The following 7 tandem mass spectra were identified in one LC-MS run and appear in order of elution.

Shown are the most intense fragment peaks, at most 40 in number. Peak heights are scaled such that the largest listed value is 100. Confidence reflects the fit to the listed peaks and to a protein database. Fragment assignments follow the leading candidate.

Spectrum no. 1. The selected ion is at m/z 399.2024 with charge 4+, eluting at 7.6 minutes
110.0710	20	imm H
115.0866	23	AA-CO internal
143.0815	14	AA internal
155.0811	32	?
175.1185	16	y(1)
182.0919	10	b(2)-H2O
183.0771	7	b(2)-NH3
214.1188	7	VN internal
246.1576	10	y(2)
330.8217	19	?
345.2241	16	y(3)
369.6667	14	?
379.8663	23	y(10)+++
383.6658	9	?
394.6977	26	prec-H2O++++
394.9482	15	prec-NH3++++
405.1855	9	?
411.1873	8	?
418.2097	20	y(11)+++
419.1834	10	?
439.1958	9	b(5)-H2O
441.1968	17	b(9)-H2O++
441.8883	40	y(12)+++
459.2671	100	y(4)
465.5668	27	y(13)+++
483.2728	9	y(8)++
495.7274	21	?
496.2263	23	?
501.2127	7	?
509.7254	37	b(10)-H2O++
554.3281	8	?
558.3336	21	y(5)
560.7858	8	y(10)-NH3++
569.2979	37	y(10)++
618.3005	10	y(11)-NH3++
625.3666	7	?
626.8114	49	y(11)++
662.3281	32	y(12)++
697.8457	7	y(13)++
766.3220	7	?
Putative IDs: {"QAAADGDRNHVNVAR": "99%"}
Elemental formula: C63H104N26O23
Calculated monoisotopic mass: 1592.7768 Da
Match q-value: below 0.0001
Protein: Tetratricopeptide TPR_2 repeat protein (Amuc_0610, B2UPH0)
Neutral mass: 1592.780 Da
Residues whose order the peaks leave open: Q1-A2, G6-D7, R8-H10

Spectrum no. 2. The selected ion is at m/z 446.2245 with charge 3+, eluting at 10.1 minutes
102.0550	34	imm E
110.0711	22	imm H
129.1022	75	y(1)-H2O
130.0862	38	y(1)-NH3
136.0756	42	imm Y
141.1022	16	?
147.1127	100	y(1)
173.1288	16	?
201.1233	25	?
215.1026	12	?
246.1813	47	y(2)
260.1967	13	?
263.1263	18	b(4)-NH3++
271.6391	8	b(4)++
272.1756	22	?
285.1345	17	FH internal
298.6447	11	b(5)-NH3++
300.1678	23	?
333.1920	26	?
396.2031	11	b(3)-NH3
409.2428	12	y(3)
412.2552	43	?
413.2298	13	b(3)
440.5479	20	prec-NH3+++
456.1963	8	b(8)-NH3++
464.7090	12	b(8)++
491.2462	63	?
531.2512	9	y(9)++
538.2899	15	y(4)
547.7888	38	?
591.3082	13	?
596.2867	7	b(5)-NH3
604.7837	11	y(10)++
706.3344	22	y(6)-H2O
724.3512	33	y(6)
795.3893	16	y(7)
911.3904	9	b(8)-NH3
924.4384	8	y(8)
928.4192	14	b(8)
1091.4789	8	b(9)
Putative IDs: {"KFHEAGEEYVK": "99%"}
Elemental formula: C61H89N15O19
Calculated monoisotopic mass: 1335.6459 Da
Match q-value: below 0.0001
Protein: DUF883 domain-containing protein (Amuc_0162, B2ULW2)
Neutral mass: 1335.652 Da
Residues whose order the peaks leave open: G6-E7

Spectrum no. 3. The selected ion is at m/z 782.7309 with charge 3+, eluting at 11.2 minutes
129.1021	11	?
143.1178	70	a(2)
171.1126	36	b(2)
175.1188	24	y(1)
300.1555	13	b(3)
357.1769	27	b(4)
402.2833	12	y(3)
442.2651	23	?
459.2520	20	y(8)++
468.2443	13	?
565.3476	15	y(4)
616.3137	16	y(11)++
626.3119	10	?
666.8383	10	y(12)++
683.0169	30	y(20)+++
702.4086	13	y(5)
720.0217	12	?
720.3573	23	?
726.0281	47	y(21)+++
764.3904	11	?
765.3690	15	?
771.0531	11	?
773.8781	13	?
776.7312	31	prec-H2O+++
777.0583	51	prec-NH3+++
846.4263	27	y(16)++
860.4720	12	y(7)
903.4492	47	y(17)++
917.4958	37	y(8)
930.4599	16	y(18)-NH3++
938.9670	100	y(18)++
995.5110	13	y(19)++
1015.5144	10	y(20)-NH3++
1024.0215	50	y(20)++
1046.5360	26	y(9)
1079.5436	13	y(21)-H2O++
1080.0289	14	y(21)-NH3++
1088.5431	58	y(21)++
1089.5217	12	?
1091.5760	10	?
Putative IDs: {"GIEGIANKGSSTGQEGGTHYVKR": "99%"}
Elemental formula: C98H160N32O35
Calculated monoisotopic mass: 2345.1724 Da
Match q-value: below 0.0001
Protein: Signal peptidase I (Amuc_1465, B2UL14)
Neutral mass: 2345.171 Da
Residues whose order the peaks leave open: G1-I2, K8-S11, G13-Q14, G17-T18, V21-K22

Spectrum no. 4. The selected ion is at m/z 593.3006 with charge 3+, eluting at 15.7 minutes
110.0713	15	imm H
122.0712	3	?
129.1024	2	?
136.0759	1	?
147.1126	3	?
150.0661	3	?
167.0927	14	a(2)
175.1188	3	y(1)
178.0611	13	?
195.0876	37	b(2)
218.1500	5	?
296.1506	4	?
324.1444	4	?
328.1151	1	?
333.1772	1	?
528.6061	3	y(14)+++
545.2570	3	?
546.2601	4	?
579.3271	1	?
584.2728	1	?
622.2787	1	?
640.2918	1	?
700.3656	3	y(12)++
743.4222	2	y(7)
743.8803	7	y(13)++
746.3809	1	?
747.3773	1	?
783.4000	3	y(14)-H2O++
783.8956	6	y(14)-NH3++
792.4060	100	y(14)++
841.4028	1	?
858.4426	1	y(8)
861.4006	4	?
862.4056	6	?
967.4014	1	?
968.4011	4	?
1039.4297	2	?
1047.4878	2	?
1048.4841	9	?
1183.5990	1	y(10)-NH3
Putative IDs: {"GHPSAQWRDNALAQAR": "90%"}
Elemental formula: C75H116N28O23
Calculated monoisotopic mass: 1776.8768 Da
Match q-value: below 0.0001
Protein: Phosphomethylpyrimidine synthase (thiC, B2UN46)
Neutral mass: 1776.880 Da
Residues whose order the peaks leave open: G1-H2, A5-R8, N10-A15

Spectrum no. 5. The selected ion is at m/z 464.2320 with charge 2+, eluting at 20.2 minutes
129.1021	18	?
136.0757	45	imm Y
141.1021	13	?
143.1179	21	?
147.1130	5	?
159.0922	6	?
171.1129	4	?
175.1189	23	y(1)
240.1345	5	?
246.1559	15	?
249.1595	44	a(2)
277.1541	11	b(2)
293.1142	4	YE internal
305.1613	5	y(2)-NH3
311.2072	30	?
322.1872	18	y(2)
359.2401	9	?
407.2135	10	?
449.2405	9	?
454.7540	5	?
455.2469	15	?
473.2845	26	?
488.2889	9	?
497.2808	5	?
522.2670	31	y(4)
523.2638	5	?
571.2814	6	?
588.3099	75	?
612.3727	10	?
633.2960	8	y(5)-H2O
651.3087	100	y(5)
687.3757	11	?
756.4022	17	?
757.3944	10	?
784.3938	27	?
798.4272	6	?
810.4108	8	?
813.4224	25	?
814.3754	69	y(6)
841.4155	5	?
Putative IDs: {"IYEAEFR": "99%"}
Elemental formula: C43H62N10O13
Calculated monoisotopic mass: 926.4498 Da
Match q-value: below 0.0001
Protein: Uncharacterized protein (Amuc_1409, B2UKV9)
Neutral mass: 926.449 Da
Residues whose order the peaks leave open: A4-E5

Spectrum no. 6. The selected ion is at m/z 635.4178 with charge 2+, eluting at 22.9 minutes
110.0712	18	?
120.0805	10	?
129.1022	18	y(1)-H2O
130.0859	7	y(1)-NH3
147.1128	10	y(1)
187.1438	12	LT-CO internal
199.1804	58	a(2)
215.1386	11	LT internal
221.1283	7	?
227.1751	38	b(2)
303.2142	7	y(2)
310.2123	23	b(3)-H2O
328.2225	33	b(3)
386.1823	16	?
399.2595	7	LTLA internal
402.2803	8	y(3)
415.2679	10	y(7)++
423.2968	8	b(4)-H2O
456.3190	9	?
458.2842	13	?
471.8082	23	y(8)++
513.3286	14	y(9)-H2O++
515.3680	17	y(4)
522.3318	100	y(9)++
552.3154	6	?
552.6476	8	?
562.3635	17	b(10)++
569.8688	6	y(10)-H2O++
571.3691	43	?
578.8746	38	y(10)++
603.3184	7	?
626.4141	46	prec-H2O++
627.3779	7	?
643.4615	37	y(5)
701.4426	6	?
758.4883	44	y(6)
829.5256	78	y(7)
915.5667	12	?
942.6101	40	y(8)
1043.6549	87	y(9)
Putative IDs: {"LLTLADKLVRK": "99%"}
Elemental formula: C58H108N16O15
Calculated monoisotopic mass: 1268.8180 Da
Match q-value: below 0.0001
Protein: Pyruvate flavodoxin/ferredoxin oxidoreductase domain protein (Amuc_0799, B2UQ98)
Neutral mass: 1268.821 Da
Residues whose order the peaks leave open: none

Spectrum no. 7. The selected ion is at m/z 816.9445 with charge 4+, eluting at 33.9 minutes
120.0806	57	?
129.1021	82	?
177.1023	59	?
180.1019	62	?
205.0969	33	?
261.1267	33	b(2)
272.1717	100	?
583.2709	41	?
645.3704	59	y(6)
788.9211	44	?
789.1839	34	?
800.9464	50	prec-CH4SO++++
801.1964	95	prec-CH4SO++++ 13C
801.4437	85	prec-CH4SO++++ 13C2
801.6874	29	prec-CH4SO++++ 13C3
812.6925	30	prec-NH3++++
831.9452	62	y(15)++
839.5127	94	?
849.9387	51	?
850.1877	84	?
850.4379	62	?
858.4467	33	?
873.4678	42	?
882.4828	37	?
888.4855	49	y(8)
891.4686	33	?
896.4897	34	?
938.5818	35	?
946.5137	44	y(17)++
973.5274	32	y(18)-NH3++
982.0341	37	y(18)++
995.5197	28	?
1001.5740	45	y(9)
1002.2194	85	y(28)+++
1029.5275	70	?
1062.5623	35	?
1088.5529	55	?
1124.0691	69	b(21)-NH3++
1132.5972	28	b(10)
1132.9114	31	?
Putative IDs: {"IM(ox)GEITKITEGIATKGNYDLVLDKSAQALR": "90%"}
Elemental formula: C142H242N38O47S
Calculated monoisotopic mass: 3263.7435 Da
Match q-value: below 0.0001
Protein: Outer membrane chaperone Skp (OmpH) (Amuc_0405, B2UND1)
Neutral mass: 3263.749 Da
Residues whose order the peaks leave open: I1-M2, G3-E10, G11-I12, T14-K15, G16-V21, D23-K24, S25-R30

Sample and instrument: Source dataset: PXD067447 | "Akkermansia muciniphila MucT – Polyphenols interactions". Species of origin: Akkermansia muciniphila ATCC BAA-835. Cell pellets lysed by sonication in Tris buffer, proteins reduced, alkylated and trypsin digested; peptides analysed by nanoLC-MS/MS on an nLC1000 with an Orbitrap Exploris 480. Proteins were digested with trypsin. Fragmentation by HCD; spectra measured on Orbitrap Exploris 480.